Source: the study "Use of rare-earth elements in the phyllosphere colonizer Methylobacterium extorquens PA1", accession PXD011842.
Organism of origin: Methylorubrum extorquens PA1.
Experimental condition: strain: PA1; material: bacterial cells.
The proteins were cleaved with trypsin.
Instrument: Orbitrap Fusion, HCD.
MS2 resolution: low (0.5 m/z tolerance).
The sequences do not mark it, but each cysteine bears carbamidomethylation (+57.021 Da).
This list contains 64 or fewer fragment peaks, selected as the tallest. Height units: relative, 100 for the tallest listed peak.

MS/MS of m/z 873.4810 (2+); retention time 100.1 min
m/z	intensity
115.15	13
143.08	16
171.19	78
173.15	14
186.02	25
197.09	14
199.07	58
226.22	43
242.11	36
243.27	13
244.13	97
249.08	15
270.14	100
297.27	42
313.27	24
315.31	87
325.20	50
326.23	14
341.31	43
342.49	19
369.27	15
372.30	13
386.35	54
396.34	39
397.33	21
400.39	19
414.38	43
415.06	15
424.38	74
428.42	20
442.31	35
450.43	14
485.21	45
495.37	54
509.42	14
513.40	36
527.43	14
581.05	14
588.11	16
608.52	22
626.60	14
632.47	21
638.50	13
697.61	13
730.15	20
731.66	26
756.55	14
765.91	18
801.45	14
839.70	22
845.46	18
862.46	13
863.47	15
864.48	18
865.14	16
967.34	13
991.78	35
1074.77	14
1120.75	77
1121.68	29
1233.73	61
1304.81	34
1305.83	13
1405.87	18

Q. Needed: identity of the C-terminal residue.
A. K = lysine.

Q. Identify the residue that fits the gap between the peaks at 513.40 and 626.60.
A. The two peaks differ by 113.20; this matches leucine or isoleucine (L/I), residue mass 113.08.

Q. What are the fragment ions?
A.
171.19: a2+
199.07: b2+
226.22: y2-H2O+
242.11: a3+
244.13: y2+
270.14: b3+
297.27: y3-H2O+
313.27: a4+
315.31: y3+
341.31: b4+
369.27: y4-NH3+
386.35: y4+
414.38: a5+
424.38: b5-H2O+
442.31: b5+
485.21: y5+
495.37: b6-H2O+
513.40: b6+
608.52: b7-H2O+
626.60: b7+
632.47: y6+
730.15: y14-H2O++
731.66: y7+
845.46: y8-NH3+
862.46: y8+
864.48: p-H2O++
991.78: y9+
1120.75: y10+
1121.68: y10+ iso1
1233.73: y11+
1304.81: y12+
1305.83: y12+ iso1
1405.87: y13+

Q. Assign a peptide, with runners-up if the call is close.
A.
#1 VVAATAIEEMVFVAAPK	secure